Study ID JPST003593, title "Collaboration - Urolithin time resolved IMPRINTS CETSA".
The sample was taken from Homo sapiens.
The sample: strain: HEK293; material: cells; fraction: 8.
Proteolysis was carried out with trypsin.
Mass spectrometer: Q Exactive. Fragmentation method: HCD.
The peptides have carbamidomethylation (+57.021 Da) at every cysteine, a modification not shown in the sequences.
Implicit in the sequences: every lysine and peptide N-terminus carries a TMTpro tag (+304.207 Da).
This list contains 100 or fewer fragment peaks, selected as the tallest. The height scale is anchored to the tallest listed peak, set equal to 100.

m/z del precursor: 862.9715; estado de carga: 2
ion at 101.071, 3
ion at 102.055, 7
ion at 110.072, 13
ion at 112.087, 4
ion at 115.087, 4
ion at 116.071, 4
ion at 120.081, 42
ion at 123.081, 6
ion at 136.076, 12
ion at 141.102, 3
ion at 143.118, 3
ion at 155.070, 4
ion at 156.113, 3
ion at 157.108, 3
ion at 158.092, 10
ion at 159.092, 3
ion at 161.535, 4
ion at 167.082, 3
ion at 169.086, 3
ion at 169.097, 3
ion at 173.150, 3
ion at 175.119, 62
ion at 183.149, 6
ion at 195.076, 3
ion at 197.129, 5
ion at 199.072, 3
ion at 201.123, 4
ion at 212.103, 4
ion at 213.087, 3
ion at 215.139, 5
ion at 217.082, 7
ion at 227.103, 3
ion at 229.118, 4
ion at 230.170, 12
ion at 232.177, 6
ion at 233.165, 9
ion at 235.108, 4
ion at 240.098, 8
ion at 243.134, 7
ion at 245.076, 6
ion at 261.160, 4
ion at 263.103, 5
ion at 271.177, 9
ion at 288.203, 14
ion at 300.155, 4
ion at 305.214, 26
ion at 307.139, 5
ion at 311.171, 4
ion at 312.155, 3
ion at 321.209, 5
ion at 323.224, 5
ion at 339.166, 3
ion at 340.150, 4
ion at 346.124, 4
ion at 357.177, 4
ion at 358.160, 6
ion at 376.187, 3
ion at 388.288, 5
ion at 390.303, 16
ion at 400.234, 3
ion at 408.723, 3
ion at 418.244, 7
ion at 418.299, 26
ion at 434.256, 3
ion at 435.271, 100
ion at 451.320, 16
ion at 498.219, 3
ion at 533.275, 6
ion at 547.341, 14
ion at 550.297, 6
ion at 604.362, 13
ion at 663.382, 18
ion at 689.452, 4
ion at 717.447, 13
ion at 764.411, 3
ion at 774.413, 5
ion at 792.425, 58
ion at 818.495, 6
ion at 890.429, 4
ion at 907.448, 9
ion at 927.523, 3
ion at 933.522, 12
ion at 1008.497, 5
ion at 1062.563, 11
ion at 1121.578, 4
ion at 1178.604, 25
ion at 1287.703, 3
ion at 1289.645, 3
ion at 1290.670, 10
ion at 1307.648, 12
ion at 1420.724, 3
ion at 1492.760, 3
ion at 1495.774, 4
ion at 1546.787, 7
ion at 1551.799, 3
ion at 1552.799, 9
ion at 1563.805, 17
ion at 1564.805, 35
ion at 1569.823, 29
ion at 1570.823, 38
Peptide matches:
#1 LEGLTDEIN(deam)FLR | 0.99
Chemical formula: C71[13C]7H126N16[15N]2O25
Theoretical neutral mass: 1723.9317 Da
Backbone bonds with an ion: 11 of 11
Protein match: Keratin, type II cytoskeletal 8 (KRT8, P05787)
Precursor neutral mass: 1723.928 Da
Annotated peaks:
mz,ion
102.055,E immonium
112.087,R-NH3 immonium
120.081,F immonium
157.108,y1-H2O
158.092,y1-NH3
175.119,y1
197.129,LT-H2O internal
199.072,TD-H2O internal
201.123,IN(deam)-CO internal
215.139,LT internal
217.082,TD internal
229.118,IN(deam) internal
233.165,FL-CO internal
235.108,N(deam)F-CO internal
243.134,EI internal
245.076,DE internal
261.160,FL internal
263.103,N(deam)F internal
271.177,y2-NH3
288.203,y2
300.155,EGL internal
305.214,whole tag
340.150,DEI-H2O internal
346.124,TDE internal
358.160,DEI internal
376.187,IN(deam)F internal
390.303,a1
418.244,y3-NH3
418.299,b1
435.271,y3
533.275,y4-NH3
547.341,b2
550.297,y4
604.362,b3
663.382,y5
689.452,a4
717.447,b4
774.413,y6-H2O
792.425,y6
818.495,b5
890.429,y7-NH3
907.448,y7
933.522,b6
1008.497,y8
1062.563,b7
1121.578,y9
1178.604,y10
1289.645,y11-H2O
1290.670,b9
1307.648,y11
1420.724,b10-NH3